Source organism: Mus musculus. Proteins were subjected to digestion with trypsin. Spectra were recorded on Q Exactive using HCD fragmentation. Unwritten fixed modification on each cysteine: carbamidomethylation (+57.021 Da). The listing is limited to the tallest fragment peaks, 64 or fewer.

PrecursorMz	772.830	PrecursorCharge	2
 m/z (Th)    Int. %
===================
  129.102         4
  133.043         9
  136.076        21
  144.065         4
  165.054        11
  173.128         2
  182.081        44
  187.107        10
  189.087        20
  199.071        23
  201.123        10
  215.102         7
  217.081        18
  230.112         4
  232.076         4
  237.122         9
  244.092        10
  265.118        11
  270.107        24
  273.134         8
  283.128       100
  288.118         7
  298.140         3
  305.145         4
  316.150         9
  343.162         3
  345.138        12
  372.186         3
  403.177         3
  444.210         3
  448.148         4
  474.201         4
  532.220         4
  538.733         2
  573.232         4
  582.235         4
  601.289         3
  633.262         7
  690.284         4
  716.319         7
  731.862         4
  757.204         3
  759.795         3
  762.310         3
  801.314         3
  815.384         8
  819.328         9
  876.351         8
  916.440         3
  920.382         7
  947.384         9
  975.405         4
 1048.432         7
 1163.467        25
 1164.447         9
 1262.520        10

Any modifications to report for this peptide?
Affirmative: a diglycine remnant of ubiquitin on K5.

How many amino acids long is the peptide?
12 residues in total.

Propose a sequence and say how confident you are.
DTACK[+114.0429]ETQDVTY - confident, 99%

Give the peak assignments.
283.13 y2 | 182.08 y1 | 1163.47 b9 | 270.11 b3-H2O | 199.07 b2-H2O | 136.08 immonium Y | 189.09 a2 | 217.08 b2 | 345.14 int(TQD) | 265.12 y2-H2O | 201.12 int(VT) | 1262.52 b10 | 244.09 int(QD) | 187.11 int(DV-CO) | 133.04 immonium C(cam) | 316.15 int(DVT) | 819.33 b6 | 633.26 int(CK[+114.0429]ET) | 288.12 b3 | 1048.43 b8 | 215.10 int(DV) | 920.38 b7 | 448.15 b4 | 232.08 int(AC) | 532.22 int(CK[+114.0429]E) | 582.24 b9++ | 690.28 b5 | 573.23 b9-H2O++ | 230.11 int(TQ) | 372.19 int(K[+114.0429]E) | 298.14 int(DVT-H2O) | 444.21 int(TQDV) | 601.29 int(K[+114.0429]ETQ) | 403.18 int(CK[+114.0429]) | 343.16 int(QDV) | 801.31 b6-H2O | 173.13 int(VT-CO)

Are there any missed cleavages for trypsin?
No missed sites.

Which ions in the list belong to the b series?
b2, b3, b4, b5, b6, b7, b8, b9 and b10.

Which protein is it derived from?
Leukocyte immunoglobulin-like receptor subfamily B member 4A (Lilrb4a, Q64281), residues 311 to 322.

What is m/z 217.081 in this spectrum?
mz=217.081; ion=b2; description=the first 2 residues (DT), charge 1+